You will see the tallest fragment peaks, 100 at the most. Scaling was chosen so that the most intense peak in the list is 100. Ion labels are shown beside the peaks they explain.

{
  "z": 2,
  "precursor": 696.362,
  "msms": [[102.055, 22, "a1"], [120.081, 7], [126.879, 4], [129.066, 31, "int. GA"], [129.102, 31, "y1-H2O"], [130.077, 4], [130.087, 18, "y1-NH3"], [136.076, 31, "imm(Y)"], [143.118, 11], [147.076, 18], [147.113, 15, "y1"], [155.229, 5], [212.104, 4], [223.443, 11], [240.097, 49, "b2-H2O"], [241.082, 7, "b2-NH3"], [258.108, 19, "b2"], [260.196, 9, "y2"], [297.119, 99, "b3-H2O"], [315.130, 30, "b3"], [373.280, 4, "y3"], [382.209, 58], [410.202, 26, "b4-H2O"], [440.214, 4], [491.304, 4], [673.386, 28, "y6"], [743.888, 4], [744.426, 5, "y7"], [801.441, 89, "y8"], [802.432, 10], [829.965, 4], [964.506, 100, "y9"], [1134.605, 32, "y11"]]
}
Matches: {"EQGLYGAGQDLLK": "99%"}
Modified residues: none | Molecular formula: C61H98N16O21 | Monoisotopic mass: 1390.7092 Da | Matched intensity: 82% | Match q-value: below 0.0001 | Protein match: Fructose-1,6-bisphosphate aldolase/phosphatase (fbp, A0A060HR72) | Location: 85-97 | Protein's organism: Nitrososphaera viennensis | Measured neutral mass: 1390.709 Da

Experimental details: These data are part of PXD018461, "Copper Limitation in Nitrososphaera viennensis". The sample comes from Nitrososphaera viennensis EN76. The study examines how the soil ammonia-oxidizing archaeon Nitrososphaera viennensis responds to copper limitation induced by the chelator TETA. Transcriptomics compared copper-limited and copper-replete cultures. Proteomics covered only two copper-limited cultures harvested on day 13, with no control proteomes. Recorded for this sample: strain: EN76; material: cells; treatment: copper limitation (TETA chelator); time: 13 days; extract: TRIzol protein extract. The protein sample was treated with trypsin for digestion. Which instrument? Q Exactive Plus. The software merged each recognised isotope cluster into one peak at charge 1.